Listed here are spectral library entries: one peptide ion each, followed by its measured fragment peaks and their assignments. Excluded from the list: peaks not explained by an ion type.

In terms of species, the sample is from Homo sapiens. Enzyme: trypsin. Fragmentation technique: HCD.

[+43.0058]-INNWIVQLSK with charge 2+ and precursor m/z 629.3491
101.071 59 immonium Q
129.102 999 a(1)
147.113 191 y(1)
157.097 323 b(1)
159.092 111 immonium W
228.135 221 internal VQ
229.093 104 internal NN
234.144 189 y(2)
271.140 73 b(2)
341.216 80 internal IVQ
347.230 128 y(3)
385.182 120 b(3)
415.173 96 internal NNW
475.284 104 y(4)
528.253 67 internal NNWI
574.356 493 y(5)
687.437 314 y(6)
873.511 261 y(7)
1101.594 127 y(9)
How sure: very strong, 99%

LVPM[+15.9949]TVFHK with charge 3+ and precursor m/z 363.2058
110.072 467 immonium H
120.081 660 immonium F
129.103 249 y(1)-H2O
130.087 143 y(1)-NH3
147.113 219 y(1)
185.166 999 a(2)
213.161 165 b(2)
266.162 135 y(2)-H2O
284.173 150 y(2)
346.144 82 internal PM[+15.9949]T
406.228 141 y(7)-CH4SO(2+)
429.222 144 y(7)-H2O(2+)
431.242 160 y(3)
438.227 356 y(7)(2+)
445.213 69 internal VPM[+15.9949]T
592.283 88 internal PM[+15.9949]TVF
613.348 84 y(5)-H2O
631.358 175 y(5)
714.396 153 y(6)-CH4SO
760.383 70 y(6)-H2O
778.395 140 y(6)
How sure: very strong, 99%

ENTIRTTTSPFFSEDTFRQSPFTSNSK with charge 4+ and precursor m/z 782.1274
217.134 310 internal PF-CO
234.145 109 y(2)
245.129 181 internal PF
348.188 79 y(3)
435.220 113 y(4)
493.752 79 b(9)-H2O(2+)
533.282 83 internal TFRQ
536.268 184 y(5)
596.313 78 b(5)-H2O
700.350 182 y(12)(2+)
708.004 214 y(18)(3+)
757.870 190 y(13)(2+)
780.392 307 y(7)
798.401 97 b(7)-H2O
816.416 89 b(7)
822.385 229 y(14)(2+)
865.902 789 y(15)(2+)
899.453 127 b(8)-H2O
917.476 160 b(8)
930.442 93 y(16)-H2O(2+)
930.924 119 y(16)-NH3(2+)
939.437 999 y(16)(2+)
976.504 148 a(9)
986.490 624 b(9)-H2O
1004.500 800 b(9)
1012.971 392 y(17)(2+)
1013.469 535 y(17)(2+)+i
1052.491 113 y(18)-H2O(2+)
1061.499 513 y(18)(2+)
1220.623 100 a(11)
1230.612 185 b(11)-H2O
1248.620 273 b(11)
How sure: very strong, 99%

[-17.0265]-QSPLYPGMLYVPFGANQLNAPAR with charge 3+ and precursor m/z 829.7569
120.081 24 immonium F
136.076 69 immonium Y
175.119 28 y(1)
278.114 69 b(3)-H2O
286.122 35 internal PGM
296.125 262 b(3)
326.181 15 y(3)-NH3
343.209 121 y(3)
374.208 18 internal PLY
381.214 341 a(4)
399.206 98 internal PGML
409.209 898 b(4)
414.246 61 y(4)
528.289 91 y(5)
544.280 100 a(5)
562.267 187 internal PGMLY
572.273 317 b(5)
619.817 18 y(12)-NH3(2+)
628.332 363 y(12)(2+)
641.377 33 y(6)
661.338 466 internal PGMLYV
883.473 74 y(8)
949.991 60 y(18)-NH3(2+)
958.498 999 y(18)(2+)
1011.539 67 y(10)
1040.021 53 y(19)(2+)
1158.603 24 y(11)
1255.658 578 y(12)
1354.726 68 y(13)
How sure: very strong, 99%